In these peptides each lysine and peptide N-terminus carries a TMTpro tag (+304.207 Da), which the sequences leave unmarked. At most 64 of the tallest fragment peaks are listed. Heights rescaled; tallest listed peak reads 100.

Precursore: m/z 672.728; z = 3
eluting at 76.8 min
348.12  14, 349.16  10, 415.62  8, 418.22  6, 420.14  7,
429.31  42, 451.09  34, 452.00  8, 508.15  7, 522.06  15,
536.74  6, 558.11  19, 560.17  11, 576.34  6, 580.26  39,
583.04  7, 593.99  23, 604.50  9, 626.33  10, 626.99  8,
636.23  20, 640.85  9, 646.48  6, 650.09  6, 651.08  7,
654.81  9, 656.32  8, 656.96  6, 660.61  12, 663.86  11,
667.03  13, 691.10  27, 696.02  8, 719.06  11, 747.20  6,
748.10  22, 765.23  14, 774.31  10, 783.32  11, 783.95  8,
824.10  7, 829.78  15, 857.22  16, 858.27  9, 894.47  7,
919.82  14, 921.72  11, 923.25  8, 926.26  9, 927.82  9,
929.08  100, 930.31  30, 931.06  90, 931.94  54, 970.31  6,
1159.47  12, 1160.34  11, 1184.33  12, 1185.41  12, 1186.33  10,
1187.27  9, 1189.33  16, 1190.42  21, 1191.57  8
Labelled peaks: 451.09 = y1 +K, 522.06 = y2 +A, 636.23 = y3 +N, 765.23 = y4 +E, 1159.47 = y8, 580.26 = y8^2, 418.22 = b1 +L, 857.22 = b5, 429.31 = b5^2, 626.33 = b9^2, 783.32 = b12^2 +ENA, 747.20 = y4-H2O, 774.31 = b12-H2O^2, 452.00 = y1 M+1, 858.27 = b5 M+1, 1160.34 = y8 M+1
Likeliest peptide: LRPGEPPTVENAK
Est. probability: 99%
Chemical formula: C77[13C]14H152N20[15N]4O26; Share of listed intensity explained: 26%; Precursor neutral mass: 2015.162 Da; Residues the ladder does not order: R2-E5, P6-V9

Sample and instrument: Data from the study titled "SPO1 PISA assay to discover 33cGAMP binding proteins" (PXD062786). The sample is from Bacillus phage SPO1. Sample conditions: material: phage-infected cell lysate; extract: soluble protein after heat treatment (PISA); multiplexed conditions: buffer control, 3′3′-cGAMP 200 µM, 3′3′-cGG 200 µM; heat gradient 48–58 °C. For digestion, trypsin was used. Mass spectrometer: Orbitrap Eclipse. Fragmentation method: CID. Low-resolution MS/MS; allow 0.5 m/z on fragment masses.